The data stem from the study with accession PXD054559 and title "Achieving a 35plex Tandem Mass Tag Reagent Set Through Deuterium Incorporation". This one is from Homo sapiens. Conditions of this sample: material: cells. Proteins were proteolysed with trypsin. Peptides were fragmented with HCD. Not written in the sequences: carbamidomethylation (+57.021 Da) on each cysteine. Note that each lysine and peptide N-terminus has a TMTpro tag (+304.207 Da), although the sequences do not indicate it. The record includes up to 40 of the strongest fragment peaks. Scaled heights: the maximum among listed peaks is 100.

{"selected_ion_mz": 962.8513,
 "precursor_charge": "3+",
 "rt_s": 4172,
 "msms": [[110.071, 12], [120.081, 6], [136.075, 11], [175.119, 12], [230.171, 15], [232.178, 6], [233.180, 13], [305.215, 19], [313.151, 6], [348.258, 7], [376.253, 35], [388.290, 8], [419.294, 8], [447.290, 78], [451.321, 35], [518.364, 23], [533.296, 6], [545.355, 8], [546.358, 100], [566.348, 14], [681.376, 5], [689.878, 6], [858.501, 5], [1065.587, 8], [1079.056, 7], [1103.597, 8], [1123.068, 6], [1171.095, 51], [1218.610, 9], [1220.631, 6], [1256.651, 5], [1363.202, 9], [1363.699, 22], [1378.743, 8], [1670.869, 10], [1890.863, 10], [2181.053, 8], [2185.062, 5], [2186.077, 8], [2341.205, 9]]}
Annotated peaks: 451.321 y(1); 566.348 y(2); 681.376 y(3); 1065.587 y(6); 533.296 y(6)²⁺; 1378.743 y(9); 689.878 y(9)²⁺; 1670.869 y(11); 1079.056 y(17)²⁺; 2341.205 y(19); 1171.095 y(19)²⁺; 1220.631 y(20)²⁺; 376.253 b(1); 447.290 b(2); 546.358 b(3); 858.501 b(7); 1103.597 b(10); 1218.610 b(21)²⁺; 348.258 a(1); 419.294 a(2); 518.364 a(3); 313.151 int(PSGA); 136.075 imm(Y); 305.215 whole tag
Candidates: {"AAVPSGASTGIYEALELRDN(deam)DK": 0.99}
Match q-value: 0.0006; Source protein: Alpha-enolase (ENO1, P06733); Precursor neutral mass: 2885.532 Da